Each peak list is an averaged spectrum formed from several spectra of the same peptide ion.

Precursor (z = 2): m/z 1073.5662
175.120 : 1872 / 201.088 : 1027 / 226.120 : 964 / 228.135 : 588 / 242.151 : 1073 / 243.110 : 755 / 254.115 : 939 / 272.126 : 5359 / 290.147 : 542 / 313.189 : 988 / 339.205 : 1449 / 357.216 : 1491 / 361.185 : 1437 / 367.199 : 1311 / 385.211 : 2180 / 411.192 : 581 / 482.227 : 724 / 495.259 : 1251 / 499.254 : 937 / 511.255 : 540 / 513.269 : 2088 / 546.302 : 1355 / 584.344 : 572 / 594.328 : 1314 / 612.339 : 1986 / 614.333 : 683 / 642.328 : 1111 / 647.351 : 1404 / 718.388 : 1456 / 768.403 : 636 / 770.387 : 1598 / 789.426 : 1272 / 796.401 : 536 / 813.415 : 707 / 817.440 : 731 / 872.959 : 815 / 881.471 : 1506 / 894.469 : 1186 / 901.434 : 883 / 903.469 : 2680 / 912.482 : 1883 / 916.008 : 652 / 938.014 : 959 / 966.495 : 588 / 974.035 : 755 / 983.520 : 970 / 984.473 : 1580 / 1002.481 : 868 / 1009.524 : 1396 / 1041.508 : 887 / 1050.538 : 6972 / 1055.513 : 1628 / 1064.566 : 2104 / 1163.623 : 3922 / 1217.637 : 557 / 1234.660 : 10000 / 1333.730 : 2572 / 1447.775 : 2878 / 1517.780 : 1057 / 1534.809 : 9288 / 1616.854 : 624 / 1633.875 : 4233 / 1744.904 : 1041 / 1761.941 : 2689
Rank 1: EAAIQVSNVAIFNAATGKADR (confident)
Mods: none | Molecular formula: C92H152N28O31 | Theoretical neutral mass: 2145.1178 Da | Share of listed intensity explained: 83% | Bonds covered: 18 of 20 | Protein match: Large ribosomal subunit protein uL24 (rplX, P60624) | Protein positions: 62-82 | Protein's organism: Escherichia coli | Stretches of unproven order: E1-A2, G17-K18
Labelled peaks: {"175.12": "y1", "290.15": "y2", "361.19": "y3", "546.30": "y5", "647.35": "y6", "718.39": "y7", "789.43": "y8", "903.47": "y9", "1050.54": "y10", "1163.62": "y11", "1234.66": "y12", "1333.73": "y13", "1447.78": "y14", "1534.81": "y15", "1633.88": "y16", "817.44": "y16^2", "1761.94": "y17", "881.47": "y17^2", "938.01": "y18^2", "201.09": "b2", "272.13": "b3", "385.21": "b4", "513.27": "b5", "612.34": "b6", "813.42": "b8", "912.48": "b9", "983.52": "b10", "1217.64": "y12-NH3", "1517.78": "y15-NH3", "1616.85": "y16-NH3", "1744.90": "y17-NH3", "872.96": "y17-NH3^2", "254.12": "b3-H2O", "367.20": "b4-H2O", "495.26": "b5-H2O", "594.33": "b6-H2O", "894.47": "b9-H2O", "966.50": "b10-NH3", "357.22": "a4", "584.34": "a6", "1064.57": "p-H2O^2", "228.14": "QV internal", "242.15": "IQ internal", "313.19": "AIQ internal"}

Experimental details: Species sampled: Escherichia coli. Frag. method: HCD.